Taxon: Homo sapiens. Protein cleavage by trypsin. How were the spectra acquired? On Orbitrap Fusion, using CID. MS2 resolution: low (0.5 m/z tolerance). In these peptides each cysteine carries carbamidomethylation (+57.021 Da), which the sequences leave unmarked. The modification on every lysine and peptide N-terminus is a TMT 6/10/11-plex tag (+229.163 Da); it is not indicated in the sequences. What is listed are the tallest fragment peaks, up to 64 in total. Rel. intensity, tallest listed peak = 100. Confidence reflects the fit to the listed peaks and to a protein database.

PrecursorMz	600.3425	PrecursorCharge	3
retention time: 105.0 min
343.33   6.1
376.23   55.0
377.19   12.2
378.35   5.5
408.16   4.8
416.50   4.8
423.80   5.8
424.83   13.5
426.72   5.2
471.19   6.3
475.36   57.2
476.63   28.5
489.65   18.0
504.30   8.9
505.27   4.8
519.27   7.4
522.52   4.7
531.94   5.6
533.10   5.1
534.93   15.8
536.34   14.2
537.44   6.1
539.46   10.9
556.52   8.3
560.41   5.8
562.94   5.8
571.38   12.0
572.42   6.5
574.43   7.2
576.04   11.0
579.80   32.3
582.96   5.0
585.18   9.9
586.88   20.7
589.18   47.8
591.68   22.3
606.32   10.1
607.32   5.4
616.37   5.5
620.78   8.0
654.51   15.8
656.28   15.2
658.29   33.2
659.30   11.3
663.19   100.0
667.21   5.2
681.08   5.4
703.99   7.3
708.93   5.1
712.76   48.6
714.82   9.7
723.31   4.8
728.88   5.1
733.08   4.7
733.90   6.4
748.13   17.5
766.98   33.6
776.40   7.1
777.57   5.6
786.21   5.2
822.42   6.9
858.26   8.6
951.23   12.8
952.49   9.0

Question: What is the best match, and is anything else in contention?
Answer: LEDAPPVNQMVK (confidence 99%)

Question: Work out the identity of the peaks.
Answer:
b1: 343.33
y1: 376.23
y1 13C: 377.19
y5^2: 424.83
b6^2: 426.72
y2: 475.36
y8^2: 571.38
y3: 606.32
b4: 658.29
b4 13C: 659.30
b10^2: 663.19
b11^2: 712.76
y11^2: 728.88